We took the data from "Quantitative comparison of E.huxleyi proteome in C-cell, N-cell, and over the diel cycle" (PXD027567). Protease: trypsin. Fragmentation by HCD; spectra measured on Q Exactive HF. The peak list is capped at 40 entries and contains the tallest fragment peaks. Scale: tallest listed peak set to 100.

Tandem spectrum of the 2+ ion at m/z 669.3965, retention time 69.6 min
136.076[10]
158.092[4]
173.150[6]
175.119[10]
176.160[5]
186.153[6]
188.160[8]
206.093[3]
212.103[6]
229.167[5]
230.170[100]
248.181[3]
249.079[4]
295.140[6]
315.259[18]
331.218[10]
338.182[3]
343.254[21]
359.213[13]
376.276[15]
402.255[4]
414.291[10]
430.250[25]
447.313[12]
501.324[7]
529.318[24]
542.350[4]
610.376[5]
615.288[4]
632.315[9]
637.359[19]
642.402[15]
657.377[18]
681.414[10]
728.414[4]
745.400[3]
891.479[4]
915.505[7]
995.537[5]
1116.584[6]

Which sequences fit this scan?
[TMT6plex]-IAQDAYAK[TMT6plex]
Estimated confidence: 0.99

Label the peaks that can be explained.
136.076: immonium Y | 230.170: intact tag | 315.259: a1 | 343.254: b1 | 376.276: y1 | 414.291: b2 | 447.313: y2 | 542.350: b3 | 610.376: y3 | 657.377: b4 | 681.414: y4 | 728.414: b5 | 891.479: b6 | 995.537: y7

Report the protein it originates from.
Uncharacterized protein (EHUX00137_LOCUS1066, A0A7S3VXY0), residues 191 to 198 (other genes whose proteins hold it: 2).